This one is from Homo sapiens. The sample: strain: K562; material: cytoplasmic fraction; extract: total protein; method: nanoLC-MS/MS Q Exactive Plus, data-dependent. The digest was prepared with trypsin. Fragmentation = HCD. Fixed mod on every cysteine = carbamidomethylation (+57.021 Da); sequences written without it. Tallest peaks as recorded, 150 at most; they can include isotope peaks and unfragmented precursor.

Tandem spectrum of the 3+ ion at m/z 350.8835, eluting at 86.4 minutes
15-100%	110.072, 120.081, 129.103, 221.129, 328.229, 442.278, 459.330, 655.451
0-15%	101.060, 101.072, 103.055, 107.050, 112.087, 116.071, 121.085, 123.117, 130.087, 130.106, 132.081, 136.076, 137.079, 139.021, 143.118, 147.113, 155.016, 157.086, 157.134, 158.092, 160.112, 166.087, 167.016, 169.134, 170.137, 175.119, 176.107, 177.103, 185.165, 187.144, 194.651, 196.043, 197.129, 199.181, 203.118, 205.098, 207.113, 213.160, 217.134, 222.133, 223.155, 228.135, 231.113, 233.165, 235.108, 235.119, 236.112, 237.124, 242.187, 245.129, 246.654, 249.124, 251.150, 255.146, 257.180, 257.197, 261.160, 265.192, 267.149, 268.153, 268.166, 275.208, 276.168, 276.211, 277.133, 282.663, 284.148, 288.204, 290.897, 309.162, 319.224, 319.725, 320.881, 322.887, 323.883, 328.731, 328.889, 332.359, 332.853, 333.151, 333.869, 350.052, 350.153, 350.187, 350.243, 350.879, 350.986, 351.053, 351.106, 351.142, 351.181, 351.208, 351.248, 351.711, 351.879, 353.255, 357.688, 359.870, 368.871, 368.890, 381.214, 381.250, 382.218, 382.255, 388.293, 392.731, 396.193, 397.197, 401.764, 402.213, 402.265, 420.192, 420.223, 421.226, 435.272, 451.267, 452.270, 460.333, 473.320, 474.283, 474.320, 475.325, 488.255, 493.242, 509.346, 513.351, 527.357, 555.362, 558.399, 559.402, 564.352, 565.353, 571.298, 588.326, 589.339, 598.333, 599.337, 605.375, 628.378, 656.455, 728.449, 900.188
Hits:
- TFFPVALKK	0.99
Modifications: none
Monoisotopic mass: 1049.6274 Da
Error: +1.3 ppm
Bonds covered: 7 of 8
Source protein: Zinc finger C2HC domain-containing protein 1A (ZC2HC1A, Q96GY0)
Species: Homo sapiens
Order not shown by the fragments: T1-F2
Annotation: 120.081 Imm-F; 121.085 Imm-F M+1; 129.103 y1-H2O; 130.087 y1-NH3; 130.106 y1-H2O M+1; 147.113 y1; 169.134 internal PV-CO; 170.137 internal PV-CO M+1; 194.651 y3^2+; 197.129 internal PV; 217.134 internal FP-CO; 221.129 a2; 222.133 a2 M+1; 231.113 b2-H2O; 242.187 internal LK; 245.129 internal FP; 249.124 b2; 257.197 y2-H2O; 268.166 internal PVA; 275.208 y2; 276.211 y2 M+1; 328.229 y6^2+; 328.731 y6^2+ M+1; 381.250 internal PVAL; 382.255 internal PVAL M+1; 388.293 y3; 396.193 b3; 397.197 b3 M+1; 401.764 y7^2+; 459.330 y4; 460.333 y4 M+1; 493.242 b4; 509.346 internal PVALK; 558.399 y5; 559.402 y5 M+1; 655.451 y6; 656.455 y6 M+1